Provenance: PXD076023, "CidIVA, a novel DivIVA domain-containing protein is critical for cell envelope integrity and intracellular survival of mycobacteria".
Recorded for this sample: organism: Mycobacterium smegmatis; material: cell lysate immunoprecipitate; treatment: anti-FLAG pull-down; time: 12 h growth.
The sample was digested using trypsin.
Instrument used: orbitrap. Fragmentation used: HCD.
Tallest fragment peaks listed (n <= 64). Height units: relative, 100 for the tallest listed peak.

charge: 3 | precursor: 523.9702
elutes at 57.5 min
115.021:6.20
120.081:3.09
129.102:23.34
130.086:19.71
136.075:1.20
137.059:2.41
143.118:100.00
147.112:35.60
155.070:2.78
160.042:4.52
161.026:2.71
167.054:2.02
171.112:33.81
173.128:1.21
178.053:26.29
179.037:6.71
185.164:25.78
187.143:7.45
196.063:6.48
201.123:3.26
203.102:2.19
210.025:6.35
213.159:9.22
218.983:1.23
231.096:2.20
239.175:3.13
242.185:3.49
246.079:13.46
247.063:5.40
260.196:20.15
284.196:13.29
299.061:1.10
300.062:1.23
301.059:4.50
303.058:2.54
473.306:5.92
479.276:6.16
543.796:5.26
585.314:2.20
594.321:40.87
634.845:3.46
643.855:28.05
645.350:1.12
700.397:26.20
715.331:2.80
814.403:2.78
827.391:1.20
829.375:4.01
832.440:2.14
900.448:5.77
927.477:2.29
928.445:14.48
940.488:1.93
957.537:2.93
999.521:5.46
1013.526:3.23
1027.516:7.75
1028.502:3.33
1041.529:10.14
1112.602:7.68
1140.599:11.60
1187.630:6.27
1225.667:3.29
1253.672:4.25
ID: GILVTEGVRGDGGVLK
Confidence: confident, 99%
Modified residues: none
Elemental formula: C68H120N20O22
Theoretical neutral mass: 1568.8886 Da
Precursor mass error: +0.1 ppm
Order taken from the database: G1-I2, G7-R9, G10-D11, G12-V14
Peak annotations: 129.102 y1-H2O | 130.086 y1-NH3 | 143.118 a2 | 147.112 y1 | 171.112 b2 | 173.128 internal VT-CO | 185.164 internal LV-CO | 201.123 internal VT | 203.102 internal TE-CO | 213.159 internal LV | 231.096 internal TE | 242.185 y2-H2O | 260.196 y2 | 284.196 b3 | 473.306 y5 | 479.276 y10++ | 543.796 y11++ | 585.314 y12-H2O++ | 594.321 y12++ | 634.845 y13-H2O++ | 643.855 y13++ | 645.350 y7 | 700.397 y14++ | 957.537 y10 | 1187.630 y12